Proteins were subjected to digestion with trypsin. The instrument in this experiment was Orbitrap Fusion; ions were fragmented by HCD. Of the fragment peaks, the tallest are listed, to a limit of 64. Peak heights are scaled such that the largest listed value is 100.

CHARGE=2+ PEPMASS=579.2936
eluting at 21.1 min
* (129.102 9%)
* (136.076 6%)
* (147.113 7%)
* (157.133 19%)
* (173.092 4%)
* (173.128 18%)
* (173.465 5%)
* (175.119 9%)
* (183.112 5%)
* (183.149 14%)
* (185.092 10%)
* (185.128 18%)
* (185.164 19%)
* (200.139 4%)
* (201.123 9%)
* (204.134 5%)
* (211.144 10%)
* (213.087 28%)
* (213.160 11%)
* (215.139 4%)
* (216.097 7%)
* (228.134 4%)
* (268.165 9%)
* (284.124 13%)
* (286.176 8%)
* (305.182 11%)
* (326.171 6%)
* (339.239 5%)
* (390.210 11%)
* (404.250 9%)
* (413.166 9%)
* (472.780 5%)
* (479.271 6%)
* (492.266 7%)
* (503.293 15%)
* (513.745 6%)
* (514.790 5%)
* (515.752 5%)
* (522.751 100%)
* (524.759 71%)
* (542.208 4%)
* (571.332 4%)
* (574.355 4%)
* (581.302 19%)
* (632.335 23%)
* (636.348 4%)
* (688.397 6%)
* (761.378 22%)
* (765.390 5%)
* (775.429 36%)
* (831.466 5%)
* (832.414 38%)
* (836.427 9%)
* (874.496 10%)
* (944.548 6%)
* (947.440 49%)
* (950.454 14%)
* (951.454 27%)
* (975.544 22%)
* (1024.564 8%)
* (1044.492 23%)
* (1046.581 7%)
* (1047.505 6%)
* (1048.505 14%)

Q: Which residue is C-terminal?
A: Residue: arginine (R).

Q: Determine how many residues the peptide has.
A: Peptide length = 10 residues.

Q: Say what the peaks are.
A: [(522.75, "y9++"), (947.44, "y8"), (832.41, "y7"), (1044.49, "y9"), (632.34, "y5"), (761.38, "y6"), (503.29, "y4"), (183.15, "a2"), (284.12, "internal PDA"), (390.21, "y3"), (211.14, "b2"), (175.12, "y1"), (413.17, "internal PDAE"), (513.75, "y9-H2O++"), (326.17, "b3"), (542.21, "internal PDAEE")]

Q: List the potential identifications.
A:
1. IPDAEEINTR 99%